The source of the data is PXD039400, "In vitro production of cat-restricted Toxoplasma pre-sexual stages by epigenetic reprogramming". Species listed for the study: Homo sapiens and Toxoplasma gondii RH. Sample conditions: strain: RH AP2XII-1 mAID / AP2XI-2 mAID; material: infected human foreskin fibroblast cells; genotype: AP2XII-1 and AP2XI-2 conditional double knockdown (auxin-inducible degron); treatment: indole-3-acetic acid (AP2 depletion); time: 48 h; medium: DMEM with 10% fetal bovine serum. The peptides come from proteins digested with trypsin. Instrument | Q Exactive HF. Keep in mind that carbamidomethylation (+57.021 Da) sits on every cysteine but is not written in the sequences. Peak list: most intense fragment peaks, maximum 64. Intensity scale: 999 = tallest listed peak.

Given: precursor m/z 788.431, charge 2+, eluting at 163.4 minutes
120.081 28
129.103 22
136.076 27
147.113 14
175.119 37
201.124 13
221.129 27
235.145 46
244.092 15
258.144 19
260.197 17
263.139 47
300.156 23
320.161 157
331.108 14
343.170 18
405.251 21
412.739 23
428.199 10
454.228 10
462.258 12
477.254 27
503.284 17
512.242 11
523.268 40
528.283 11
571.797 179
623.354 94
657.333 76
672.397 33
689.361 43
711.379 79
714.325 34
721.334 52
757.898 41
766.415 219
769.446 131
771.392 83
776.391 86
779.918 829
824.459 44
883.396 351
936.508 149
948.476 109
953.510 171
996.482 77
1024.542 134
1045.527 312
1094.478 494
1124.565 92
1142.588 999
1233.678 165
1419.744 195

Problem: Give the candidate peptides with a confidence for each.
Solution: RGEGPTLIEALTYR, 99%

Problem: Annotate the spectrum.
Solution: 175.119 (y1 +R); 623.354 (y5); 1233.678 (y11); 1419.744 (y13 +GE); 343.170 (b3 +RGE); 711.379 (b7); 824.459 (b8 +I); 412.739 (b8^2); 953.510 (b9 +E); 477.254 (b9^2); 1024.542 (b10 +A); 779.918 (parent-17^2); 244.092 (int. GEG); 136.076 (imm(Y))
Probable second peptide in the scan: VYGLPPTASWQDLK (2+), giving 147.113 (y1); 260.197 (y2); 263.139 (b2); 320.161 (b3); 503.284 (y4); 689.361 (y5); 776.391 (y6); 948.476 (y8); 1045.527 (y9); 1142.588 (y10)